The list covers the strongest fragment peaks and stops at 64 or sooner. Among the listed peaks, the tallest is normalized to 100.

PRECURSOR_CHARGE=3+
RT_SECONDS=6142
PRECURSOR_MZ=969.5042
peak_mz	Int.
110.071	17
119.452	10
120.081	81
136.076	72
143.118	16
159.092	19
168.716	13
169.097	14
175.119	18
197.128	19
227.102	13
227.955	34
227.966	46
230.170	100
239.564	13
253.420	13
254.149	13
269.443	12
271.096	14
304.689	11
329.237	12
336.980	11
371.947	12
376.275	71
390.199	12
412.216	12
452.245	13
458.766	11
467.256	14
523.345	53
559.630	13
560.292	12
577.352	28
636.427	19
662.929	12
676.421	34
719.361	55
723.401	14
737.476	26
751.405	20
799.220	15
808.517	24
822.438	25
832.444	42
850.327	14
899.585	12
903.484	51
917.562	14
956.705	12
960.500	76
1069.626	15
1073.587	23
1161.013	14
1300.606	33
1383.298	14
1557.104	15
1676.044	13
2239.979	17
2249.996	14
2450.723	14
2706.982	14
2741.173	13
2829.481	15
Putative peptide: [+229.1629]-C[+57.0215]LSEIAGLTAANYDENFATLFK[+229.1629], confident, 99%
PTMs: a TMT 6/10/11-plex tag on the N-terminus, carbamidomethylation on C1 and a TMT 6/10/11-plex tag on K22
Monoisotopic mass: 2905.4937 Da
Precursor error: -1.0 ppm
Bond coverage: 12 of 21
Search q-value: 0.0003
Protein: Exportin-1 (emb, Q9TVM2)
Organism: Drosophila melanogaster
Neutral mass: 2905.491 Da
Stretches of unproven order: L2-E4, T9-E15, N16-F17
Annotated peaks:
  230.170 whole tag
  120.081 imm. F
  960.500 b7
  136.076 imm. Y
  376.275 y1
  719.361 b4
  523.345 y2
  903.484 b6
  832.444 b5
  737.476 y4
  808.517 y5
  1073.587 b8
  636.427 y3
  1069.626 y7
  390.199 b1

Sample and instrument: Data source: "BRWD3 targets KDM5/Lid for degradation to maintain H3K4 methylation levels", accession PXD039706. Sample source (organism): Drosophila melanogaster. Conditions of this sample: material: embryos; time: 18-24 h after egg laying; extract: anti-HA immunoprecipitation; mixed conditions: BRWD3-HA IP and Oregon-R control IP, 3 replicates each. The protease here was trypsin. The spectra come from Orbitrap Fusion, and fragmentation was by HCD.